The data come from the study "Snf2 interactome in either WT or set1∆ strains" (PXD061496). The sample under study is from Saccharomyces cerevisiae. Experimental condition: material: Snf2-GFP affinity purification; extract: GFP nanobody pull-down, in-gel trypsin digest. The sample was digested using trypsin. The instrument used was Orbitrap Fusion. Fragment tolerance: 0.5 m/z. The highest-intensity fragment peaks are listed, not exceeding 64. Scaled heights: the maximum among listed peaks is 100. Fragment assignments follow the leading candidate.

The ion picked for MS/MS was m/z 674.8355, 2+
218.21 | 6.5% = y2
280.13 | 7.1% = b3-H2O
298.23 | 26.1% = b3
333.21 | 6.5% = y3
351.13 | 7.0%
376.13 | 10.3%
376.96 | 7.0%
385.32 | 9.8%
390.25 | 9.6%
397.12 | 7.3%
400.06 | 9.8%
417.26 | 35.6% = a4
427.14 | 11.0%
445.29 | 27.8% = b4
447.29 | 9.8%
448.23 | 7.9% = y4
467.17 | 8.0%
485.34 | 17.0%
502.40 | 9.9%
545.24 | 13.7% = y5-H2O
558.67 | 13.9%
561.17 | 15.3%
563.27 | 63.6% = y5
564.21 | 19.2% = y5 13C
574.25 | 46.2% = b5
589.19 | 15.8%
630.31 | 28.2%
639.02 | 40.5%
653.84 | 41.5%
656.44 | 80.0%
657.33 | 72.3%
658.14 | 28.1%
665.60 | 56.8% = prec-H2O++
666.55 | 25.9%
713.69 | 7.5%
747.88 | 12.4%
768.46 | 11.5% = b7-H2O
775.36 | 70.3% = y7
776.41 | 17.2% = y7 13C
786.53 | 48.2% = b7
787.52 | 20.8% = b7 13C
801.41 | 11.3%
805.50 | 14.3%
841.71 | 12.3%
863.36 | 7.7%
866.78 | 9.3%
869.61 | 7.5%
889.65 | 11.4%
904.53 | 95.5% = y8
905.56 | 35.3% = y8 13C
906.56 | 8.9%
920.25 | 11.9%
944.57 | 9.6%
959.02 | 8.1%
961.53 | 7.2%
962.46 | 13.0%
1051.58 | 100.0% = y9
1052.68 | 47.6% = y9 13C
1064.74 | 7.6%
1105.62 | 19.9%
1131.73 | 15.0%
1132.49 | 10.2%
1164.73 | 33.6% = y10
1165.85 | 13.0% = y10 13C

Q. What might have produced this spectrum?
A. SPIFEVLS[Formyl]DDAK (very likely, 90%)

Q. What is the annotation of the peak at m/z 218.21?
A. At m/z 218.21: y2, corresponding to the last 2 residues (AK), charge 1+.

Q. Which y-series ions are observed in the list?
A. y2, y3, y4, y5, y7, y8, y9 and y10.

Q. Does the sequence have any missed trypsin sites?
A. No missed cleavages.